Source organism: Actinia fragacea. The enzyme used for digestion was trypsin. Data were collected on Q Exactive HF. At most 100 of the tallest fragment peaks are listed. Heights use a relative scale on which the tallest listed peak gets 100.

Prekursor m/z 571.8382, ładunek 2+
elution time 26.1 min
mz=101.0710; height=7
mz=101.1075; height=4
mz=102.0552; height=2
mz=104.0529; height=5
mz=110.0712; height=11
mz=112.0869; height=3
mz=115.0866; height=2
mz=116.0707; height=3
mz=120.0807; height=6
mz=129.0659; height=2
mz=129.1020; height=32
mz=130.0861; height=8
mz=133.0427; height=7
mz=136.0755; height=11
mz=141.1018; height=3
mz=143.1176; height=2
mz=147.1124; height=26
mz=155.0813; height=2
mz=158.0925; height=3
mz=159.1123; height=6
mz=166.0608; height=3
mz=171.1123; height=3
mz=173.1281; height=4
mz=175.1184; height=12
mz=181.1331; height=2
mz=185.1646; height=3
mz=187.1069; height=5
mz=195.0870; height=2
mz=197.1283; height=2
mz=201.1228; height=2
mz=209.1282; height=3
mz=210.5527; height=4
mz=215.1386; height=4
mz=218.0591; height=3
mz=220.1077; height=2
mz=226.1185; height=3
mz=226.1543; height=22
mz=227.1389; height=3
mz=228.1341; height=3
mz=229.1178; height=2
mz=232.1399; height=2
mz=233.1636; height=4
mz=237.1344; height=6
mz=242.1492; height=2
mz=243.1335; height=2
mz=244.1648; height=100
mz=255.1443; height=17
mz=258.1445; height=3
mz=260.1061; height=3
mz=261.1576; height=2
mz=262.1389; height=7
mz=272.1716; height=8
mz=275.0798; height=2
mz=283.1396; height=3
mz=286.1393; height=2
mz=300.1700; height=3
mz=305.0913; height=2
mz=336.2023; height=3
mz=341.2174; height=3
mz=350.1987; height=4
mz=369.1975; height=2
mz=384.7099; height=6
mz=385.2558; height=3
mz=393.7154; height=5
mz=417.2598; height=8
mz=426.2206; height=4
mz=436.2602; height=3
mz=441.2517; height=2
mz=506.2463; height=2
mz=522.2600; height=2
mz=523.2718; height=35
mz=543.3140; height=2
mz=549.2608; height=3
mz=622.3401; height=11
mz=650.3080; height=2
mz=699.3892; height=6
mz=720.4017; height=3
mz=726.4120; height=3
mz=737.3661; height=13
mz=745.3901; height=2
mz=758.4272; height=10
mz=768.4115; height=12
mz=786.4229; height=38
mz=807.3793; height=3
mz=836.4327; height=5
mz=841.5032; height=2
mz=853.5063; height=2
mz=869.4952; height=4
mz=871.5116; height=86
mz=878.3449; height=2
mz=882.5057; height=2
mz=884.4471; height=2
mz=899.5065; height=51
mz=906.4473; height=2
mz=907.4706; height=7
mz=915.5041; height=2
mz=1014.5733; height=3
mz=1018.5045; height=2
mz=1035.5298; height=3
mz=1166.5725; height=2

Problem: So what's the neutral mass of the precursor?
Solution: That works out to 1141.662 Da: (m/z − 1.00728) × 2.

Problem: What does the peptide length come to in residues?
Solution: 10 amino acid residues.

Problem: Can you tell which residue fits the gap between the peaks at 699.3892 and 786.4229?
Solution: Taking the difference yields 87.0337, in agreement with serine (S), residue mass 87.0320.

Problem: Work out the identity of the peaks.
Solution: 101.0710 Imm-Q, 101.1075 Imm-K, 112.0869 Imm-R-NH3, 120.0807 Imm-F, 129.1020 y1-H2O, 130.0861 y1-NH3, 147.1124 y1, 226.1543 y2-H2O, 227.1389 y2-NH3, 233.1636 a2, 244.1648 y2, 261.1576 b2, 283.1396 int(PGQ), 350.1987 b6(2+), 384.7099 b7-H2O(2+), 393.7154 b7(2+), 417.2598 b3, 441.2517 b8-H2O(2+), 699.3892 b6, 726.4120 y7, 758.4272 a7, 768.4115 b7-H2O, 786.4229 b7, 871.5116 a8, 882.5057 y8, 899.5065 b8

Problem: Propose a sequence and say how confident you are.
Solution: IFRPGQSIPK
Reliability: very strong

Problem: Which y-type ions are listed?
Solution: y1, y2, y7 and y8.

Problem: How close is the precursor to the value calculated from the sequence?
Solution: The calculated m/z is 571.8377, so the error is +0.9 ppm.